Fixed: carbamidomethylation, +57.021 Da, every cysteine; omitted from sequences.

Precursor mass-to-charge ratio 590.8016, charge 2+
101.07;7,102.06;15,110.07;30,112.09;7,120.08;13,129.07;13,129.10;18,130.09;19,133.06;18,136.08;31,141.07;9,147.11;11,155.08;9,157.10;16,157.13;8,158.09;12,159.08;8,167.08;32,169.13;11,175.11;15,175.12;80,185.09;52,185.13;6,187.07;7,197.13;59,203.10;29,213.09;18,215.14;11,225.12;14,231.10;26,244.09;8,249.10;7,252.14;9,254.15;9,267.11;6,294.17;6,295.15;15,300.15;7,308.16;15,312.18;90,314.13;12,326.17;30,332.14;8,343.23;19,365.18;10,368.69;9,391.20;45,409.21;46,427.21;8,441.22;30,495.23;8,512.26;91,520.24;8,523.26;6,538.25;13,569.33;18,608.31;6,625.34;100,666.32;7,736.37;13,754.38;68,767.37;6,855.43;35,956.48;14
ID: [Gln->pyro-Glu]-QITTELAEHR, 99%
Elemental formula: C50H81N15O18; Calculated mass: 1179.5884 Da; Error: +0.2 ppm; Protein's organism: Mus musculus
Fragment ions:
m/z 101.07: Q immonium
m/z 102.06: E immonium
m/z 110.07: H immonium
m/z 112.09: R-NH3 immonium
m/z 157.13: int(LA-CO)
m/z 158.09: y1-NH3
m/z 175.11: int(TT-CO)
m/z 175.12: y1
m/z 185.09: int(TT-H2O)
m/z 185.13: int(LA)
m/z 197.13: a2
m/z 203.10: int(TT)
m/z 213.09: int(TE-H2O)
m/z 215.14: int(IT)
m/z 225.12: b2
m/z 231.10: int(TE)
m/z 249.10: int(EH-H2O)
m/z 267.11: int(EH)
m/z 294.17: y2-H2O
m/z 295.15: y2-NH3
m/z 308.16: b3-H2O
m/z 312.18: y2
m/z 314.13: int(TTE-H2O)
m/z 326.17: b3
m/z 332.14: int(TTE)
m/z 368.69: y6-H2O^2+
m/z 409.21: b4-H2O
m/z 427.21: b4
m/z 441.22: y3
m/z 495.23: y4-NH3
m/z 512.26: y4
m/z 538.25: b5-H2O
m/z 608.31: y5-NH3
m/z 625.34: y5
m/z 736.37: y6-H2O
m/z 754.38: y6
m/z 855.43: y7
m/z 956.48: y8

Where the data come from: The sample was sourced from Mus musculus. Sample details: strain: C57BL/6J; material: hippocampus; time: 7 days after status epilepticus induction. The protease used was trypsin. Spectra from Q Exactive.